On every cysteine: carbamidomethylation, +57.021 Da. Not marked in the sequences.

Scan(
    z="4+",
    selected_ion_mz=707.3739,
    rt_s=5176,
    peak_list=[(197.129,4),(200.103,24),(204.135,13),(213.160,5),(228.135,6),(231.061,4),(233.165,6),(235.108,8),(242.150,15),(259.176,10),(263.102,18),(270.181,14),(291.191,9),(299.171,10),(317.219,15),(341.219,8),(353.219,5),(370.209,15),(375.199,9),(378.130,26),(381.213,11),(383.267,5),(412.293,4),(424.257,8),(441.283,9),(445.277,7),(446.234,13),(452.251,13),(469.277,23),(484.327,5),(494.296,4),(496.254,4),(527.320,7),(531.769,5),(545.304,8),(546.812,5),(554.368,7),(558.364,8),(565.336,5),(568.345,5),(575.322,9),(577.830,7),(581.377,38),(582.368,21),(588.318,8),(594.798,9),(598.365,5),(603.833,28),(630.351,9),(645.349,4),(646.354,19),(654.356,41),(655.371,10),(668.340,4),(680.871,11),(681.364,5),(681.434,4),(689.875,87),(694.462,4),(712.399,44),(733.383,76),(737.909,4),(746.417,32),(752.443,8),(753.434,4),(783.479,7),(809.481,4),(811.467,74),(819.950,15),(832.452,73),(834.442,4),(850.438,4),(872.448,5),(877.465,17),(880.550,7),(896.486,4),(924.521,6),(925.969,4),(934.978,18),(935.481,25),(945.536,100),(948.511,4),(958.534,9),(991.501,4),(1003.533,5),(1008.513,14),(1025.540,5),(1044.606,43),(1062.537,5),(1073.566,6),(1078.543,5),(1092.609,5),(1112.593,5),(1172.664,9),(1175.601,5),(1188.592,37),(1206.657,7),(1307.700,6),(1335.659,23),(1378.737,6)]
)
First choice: KGLLDAGGVFDDFIATGGPDKGHLQLGK (99%)
Mods: none | Molecular formula: C127H200N34O39 | Theoretical neutral mass: 2825.4712 Da | Error: -1.7 ppm | Matched intensity: 48% | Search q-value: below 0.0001 | Organism: Myxococcus xanthus | Measured neutral mass: 2825.466 Da | Residues whose order the peaks leave open: K1-L4, A6-G7, P19-K21, G22-H23, G27-K28
Peaks accounted for:
* 689.88 = y14++
* 811.47 = b9
* 712.40 = b8
* 654.36 = y13++
* 1188.59 = b12
* 746.42 = y15++
* 603.83 = y12++
* 378.13 = internal-FDD
* 935.48 = y18++ 13C
* 1335.66 = b13
* 934.98 = y18++
* 263.10 = internal-FD
* 877.47 = y17++
* 819.95 = y16++
* 317.22 = y3
* 1008.51 = y19++
* 204.14 = y2
* 680.87 = y14-H2O++
* 299.17 = internal-QLG
* 655.37 = b7
* 575.32 = y11++
* 594.80 = b12++
* 958.53 = b10
* 752.44 = y7
* 235.11 = internal-FD-CO
* 558.36 = y5
* 527.32 = b5
* 445.28 = y4
* 1206.66 = y12
* 1073.57 = b11
* 1307.70 = y13
* 1378.74 = y14
* 546.81 = y10++
* 681.36 = y14-NH3++
* 1092.61 = y10
* 645.35 = y13-H2O++
* 668.34 = b13++
* 412.29 = b4
* 737.91 = y15-NH3++
* 231.06 = internal-DD
* 925.97 = y18-H2O++
Apparently also in the isolation window: GLAQVLVSTVAAER (2+), giving b3 242.15, b4 370.21, y3 375.20, y4 446.23, b5 469.28, y5 545.30, y6 646.35, b7 681.43, y7 733.38, y8 832.45, y9 945.54, y10 1044.61, y11 1172.66

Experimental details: The sample analysed here came from Myxococcus xanthus DK 1622. Sample conditions: strain: DK1622 derivative. Digestion of the proteins employed trypsin. Spectrometer: Q Exactive.